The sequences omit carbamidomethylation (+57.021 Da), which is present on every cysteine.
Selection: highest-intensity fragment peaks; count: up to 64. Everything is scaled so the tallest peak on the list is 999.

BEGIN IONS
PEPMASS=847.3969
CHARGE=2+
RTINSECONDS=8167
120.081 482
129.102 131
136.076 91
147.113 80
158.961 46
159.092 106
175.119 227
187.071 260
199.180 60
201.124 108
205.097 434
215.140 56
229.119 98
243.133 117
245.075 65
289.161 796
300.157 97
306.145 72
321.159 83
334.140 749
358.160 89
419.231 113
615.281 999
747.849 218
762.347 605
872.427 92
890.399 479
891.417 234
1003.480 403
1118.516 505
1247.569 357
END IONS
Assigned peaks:
* 175.119 = y1
* 289.161 = y3
* 615.281 = y6
* 762.347 = y7
* 890.399 = y8
* 1003.480 = y9
* 1118.516 = y10
* 1247.569 = y11
* 205.097 = b2
* 334.140 = b3
* 306.145 = a3
* 187.071 = int GE
* 201.124 = int DI-CO
* 215.140 = int EI-CO
* 229.119 = int DI
* 243.133 = int EI
* 245.075 = int ED
* 358.160 = int IED
* 120.081 = Imm-F
What it could be:
1. FGEIEDIQFPNDGGR [0.99]
Modifications: none
Chemical formula: C74H108N20O26
Theoretical neutral mass: 1692.7744 Da
Intensity explained: 84%
Bonds covered: 10 of 14
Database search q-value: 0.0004
Stretches of unproven order: F1-G2, P10-D12

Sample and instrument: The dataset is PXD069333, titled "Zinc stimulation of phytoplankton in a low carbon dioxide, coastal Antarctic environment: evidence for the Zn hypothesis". Shipboard incubation experiments with natural coastal Antarctic phytoplankton communities tested whether zinc, iron and vitamin B12 limit growth. Seawater was amended with iron, zinc, B12, combinations, or the iron chelator desferrioxamine B, and the biomass was analysed by metaproteomics to detect zinc and iron stress proteins. The sample: organism: marine phytoplankton community (marine metagenome); material: seawater particulate biomass on GFF filter; setting: coastal Antarctic surface ocean, shipboard incubation; treatment: iron. Proteolysis was carried out with trypsin. The measurements were made on Orbitrap Fusion.